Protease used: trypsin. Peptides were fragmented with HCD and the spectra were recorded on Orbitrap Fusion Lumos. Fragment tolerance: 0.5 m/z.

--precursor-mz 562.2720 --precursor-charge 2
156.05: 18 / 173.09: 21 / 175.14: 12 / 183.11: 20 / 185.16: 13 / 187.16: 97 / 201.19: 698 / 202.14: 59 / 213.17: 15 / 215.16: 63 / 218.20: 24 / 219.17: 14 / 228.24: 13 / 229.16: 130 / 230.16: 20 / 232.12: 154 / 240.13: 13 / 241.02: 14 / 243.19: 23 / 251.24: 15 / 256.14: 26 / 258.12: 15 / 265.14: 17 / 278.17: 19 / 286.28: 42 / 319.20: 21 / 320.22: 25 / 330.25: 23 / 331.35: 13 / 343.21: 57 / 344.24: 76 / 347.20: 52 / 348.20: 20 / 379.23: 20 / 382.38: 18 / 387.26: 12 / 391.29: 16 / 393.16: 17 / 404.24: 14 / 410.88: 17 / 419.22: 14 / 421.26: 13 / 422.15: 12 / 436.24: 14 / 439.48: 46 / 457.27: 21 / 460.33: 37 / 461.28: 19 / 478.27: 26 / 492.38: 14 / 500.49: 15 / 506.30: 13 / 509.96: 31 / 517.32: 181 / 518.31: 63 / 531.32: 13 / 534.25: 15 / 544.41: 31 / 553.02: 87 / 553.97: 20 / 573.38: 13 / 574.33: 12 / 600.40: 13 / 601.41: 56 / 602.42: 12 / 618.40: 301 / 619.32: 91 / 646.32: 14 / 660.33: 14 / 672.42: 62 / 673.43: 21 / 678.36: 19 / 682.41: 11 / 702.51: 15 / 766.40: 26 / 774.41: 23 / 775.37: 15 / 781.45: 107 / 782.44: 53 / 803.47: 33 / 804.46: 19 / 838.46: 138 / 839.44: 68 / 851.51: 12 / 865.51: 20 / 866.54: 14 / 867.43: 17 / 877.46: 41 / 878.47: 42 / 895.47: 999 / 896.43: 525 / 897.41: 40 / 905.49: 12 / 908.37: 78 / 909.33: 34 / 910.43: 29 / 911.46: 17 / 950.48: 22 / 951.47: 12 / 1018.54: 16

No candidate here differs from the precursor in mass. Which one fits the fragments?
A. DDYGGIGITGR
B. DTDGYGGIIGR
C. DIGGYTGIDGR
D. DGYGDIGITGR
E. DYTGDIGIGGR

Choose C, DIGGYTGIDGR. Matched ions (b and y): 4 for A, 4 for B, 15 for C, 6 for D and 5 for E.

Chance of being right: 99%
Annotated peaks:
a2 201.19
y2-NH3 215.16
b2 229.16
y2 232.12
b3 286.28
y3-NH3 330.25
b4 343.21
y3 347.20
y4 460.33
a5 478.27
y5 517.32
y5 M+1 518.31
parent-H2O++ 553.02
y6-NH3 601.41
y6-NH3 M+1 602.42
y6 618.40
y6 M+1 619.32
y7 781.45
y7 M+1 782.44
y8 838.46
y8 M+1 839.44
y9-H2O 877.46
y9-NH3 878.47
y9 895.47
y9 M+1 896.43